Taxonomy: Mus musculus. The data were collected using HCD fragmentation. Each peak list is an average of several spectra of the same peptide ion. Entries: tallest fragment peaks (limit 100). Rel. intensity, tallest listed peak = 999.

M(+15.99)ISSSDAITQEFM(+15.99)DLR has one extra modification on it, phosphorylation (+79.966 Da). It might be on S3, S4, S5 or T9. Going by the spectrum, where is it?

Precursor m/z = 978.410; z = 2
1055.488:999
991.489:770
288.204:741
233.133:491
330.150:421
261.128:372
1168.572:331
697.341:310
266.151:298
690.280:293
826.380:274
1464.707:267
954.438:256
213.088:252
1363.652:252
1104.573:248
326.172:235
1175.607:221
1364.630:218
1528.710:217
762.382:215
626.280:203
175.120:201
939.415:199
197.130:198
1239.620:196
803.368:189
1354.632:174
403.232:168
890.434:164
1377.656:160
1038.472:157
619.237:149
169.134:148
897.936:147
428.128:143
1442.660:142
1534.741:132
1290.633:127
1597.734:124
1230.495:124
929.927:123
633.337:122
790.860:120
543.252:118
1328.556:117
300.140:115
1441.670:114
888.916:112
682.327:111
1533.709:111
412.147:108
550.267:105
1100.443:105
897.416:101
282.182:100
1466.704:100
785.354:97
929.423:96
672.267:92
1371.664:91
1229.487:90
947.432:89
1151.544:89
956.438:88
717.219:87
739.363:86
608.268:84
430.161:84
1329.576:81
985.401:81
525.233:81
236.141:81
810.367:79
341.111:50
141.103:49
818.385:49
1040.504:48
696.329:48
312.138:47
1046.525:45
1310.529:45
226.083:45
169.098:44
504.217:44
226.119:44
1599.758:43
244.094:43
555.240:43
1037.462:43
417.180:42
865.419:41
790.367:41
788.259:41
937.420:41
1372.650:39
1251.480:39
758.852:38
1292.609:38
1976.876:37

The site is S3, that is, M(+15.99)IS(+79.97)SSDAITQEFM(+15.99)DLR. The observation of b3 at 428.128 and y13 at 1528.710 is consistent with S3 and inconsistent with S4. The modification must be on S3, not on S5, to fit b3 at 428.128, y12 at 1441.670 and y13 at 1528.710. y8 at 1055.488, y9 at 1168.572 and y13 at 1528.710 can be explained by S3 but not by T9.

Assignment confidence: 98%
Peak labels: y8 1055.488, y8-CH4SO 991.489, y2 288.204, a2 233.133, b3-H3PO4 330.150, b2 261.128, y9 1168.572, y5 697.341, b7-H3PO4 690.280, y6 826.380, y13-CH4SO 1464.707, y7 954.438, y9-CH4SO 1104.573, y10-CH4SO 1175.607, y13 1528.710, y6-CH4SO 762.382, y1 175.120, b2-CH4SO 197.130, y10 1239.620, b8-H3PO4 803.368, y11 1354.632, y3 403.232, y7-CH4SO 890.434, y12-CH4SO 1377.656, y8-NH3 1038.472, b6-H3PO4 619.237, b3 428.128, y12 isotope 1442.660, y11-CH4SO 1290.633, y14-H3PO4 1597.734, prec-H3PO4^2 isotope 929.927, y5-CH4SO 633.337, y12 1441.670, y4 550.267, prec-H3PO4^2 929.423, y9-NH3 1151.544, b6 717.219, b5-H3PO4 504.217, b4-H3PO4 417.180, b7 788.259, y7-NH3 937.420